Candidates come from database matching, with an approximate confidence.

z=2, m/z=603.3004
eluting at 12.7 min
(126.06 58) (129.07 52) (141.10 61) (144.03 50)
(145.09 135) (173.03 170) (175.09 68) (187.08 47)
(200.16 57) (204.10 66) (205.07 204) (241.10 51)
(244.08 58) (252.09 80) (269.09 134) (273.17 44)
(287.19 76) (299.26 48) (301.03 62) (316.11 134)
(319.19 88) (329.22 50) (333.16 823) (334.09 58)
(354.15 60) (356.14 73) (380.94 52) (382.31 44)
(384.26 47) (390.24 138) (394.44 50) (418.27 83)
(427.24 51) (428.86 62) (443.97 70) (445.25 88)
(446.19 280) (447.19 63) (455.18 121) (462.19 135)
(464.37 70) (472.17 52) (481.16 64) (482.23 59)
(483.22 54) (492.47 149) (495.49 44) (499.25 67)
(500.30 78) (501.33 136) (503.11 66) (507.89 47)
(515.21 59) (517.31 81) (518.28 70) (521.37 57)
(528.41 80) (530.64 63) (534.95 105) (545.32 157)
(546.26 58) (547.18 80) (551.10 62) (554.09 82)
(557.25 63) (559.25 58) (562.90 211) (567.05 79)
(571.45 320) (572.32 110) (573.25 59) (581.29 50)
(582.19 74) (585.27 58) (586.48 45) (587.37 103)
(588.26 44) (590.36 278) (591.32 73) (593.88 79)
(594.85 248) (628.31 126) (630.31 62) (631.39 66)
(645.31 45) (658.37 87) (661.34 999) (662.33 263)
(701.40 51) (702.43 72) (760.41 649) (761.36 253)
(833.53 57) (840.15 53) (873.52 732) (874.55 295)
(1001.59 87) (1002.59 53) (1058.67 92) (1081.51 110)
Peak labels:
m/z 175.09: y1
m/z 187.08: b2-H2O
m/z 205.07: b2
m/z 316.11: b3-NH3
m/z 333.16: y3 or b3
m/z 418.27: a4
m/z 445.25: y4-NH3
m/z 446.19: b4
m/z 447.19: b4+i
m/z 462.19: y4
m/z 492.47: y9-H2O^2
m/z 501.33: y9^2
m/z 517.31: a5
m/z 545.32: b5
m/z 546.26: b5+i
m/z 590.36: y5
m/z 591.32: y5+i
m/z 661.34: y6
m/z 662.33: y6+i
m/z 760.41: y7
m/z 761.36: y7+i
m/z 873.52: y8
m/z 874.55: y8+i
m/z 1001.59: y9
m/z 1002.59: y9+i
m/z 1058.67: y10
ID: M[Oxidation]GQLVAQEASR - 0.99
PTMs: oxidation on M1
Calculated mass: 1204.5870 Da
Mass error: -0.6 ppm
Explained intensity: 52%
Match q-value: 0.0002
Organism: Ruminiclostridium cellulolyticum
Precursor neutral mass: 1204.586 Da

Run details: The sample: organism: Ruminiclostridium cellulolyticum + Desulfovibrio vulgaris + Methanospirillum hungatei + Methanosaeta concilii; strain: H10 + Hildenborough + JF-1 + GP6; material: cells (quad-culture cell pellet); medium: modified VM medium with 10 g/L cellulose. Cleavage enzyme: trypsin. Instrument = LTQ Orbitrap Elite; fragmentation = HCD. Expect fragment mass errors of up to 0.5 m/z.